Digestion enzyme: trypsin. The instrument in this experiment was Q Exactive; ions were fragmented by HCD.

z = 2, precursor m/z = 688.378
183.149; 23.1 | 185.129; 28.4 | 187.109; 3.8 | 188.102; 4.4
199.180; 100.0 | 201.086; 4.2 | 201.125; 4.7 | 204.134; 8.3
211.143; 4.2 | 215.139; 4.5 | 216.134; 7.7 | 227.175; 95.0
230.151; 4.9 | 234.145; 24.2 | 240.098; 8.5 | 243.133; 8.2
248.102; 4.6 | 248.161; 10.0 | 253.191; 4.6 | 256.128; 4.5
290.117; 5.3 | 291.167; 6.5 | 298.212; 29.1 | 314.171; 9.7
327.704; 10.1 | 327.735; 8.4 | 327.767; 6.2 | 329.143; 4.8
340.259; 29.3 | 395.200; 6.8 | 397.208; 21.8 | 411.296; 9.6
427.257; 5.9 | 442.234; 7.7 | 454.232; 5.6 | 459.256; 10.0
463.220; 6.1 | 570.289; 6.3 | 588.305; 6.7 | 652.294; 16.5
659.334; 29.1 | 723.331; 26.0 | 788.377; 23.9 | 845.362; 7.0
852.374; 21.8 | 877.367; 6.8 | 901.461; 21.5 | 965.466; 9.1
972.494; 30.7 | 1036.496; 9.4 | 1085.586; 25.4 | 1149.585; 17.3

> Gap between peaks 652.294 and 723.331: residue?
Spacing 71.037 -> alanine (A), residue mass 71.037.

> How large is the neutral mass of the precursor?
1374.741 Da, where the mass equals 2 times (m/z − 1.00728).

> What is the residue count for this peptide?
A total of 12 residues.

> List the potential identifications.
{"IILALEAEQM(+15.99)TK": "high"}

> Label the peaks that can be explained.
185.129: internal LA
199.180: a2
201.086: internal EA
215.139: internal LE-CO
227.175: b2
230.151: y2-H2O
243.133: internal LE
248.161: y2
298.212: internal ILA
314.171: internal ALE
329.143: internal AEQ
340.259: b3
395.200: y3
411.296: b4
427.257: internal LALE
459.256: y4-CH4SO
652.294: y5
659.334: y6-CH4SO
723.331: y6
788.377: y7-CH4SO
852.374: y7
901.461: y8-CH4SO
965.466: y8
972.494: y9-CH4SO
1036.496: y9
1085.586: y10-CH4SO
1149.585: y10

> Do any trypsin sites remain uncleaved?
Zero missed sites.

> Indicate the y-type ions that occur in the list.
y2, y3, y5, y6, y7, y8, y9 and y10.

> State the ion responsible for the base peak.
The peak at m/z 199.180 is the ion a2, which here means the first 2 residues (II), charge 1+, minus CO.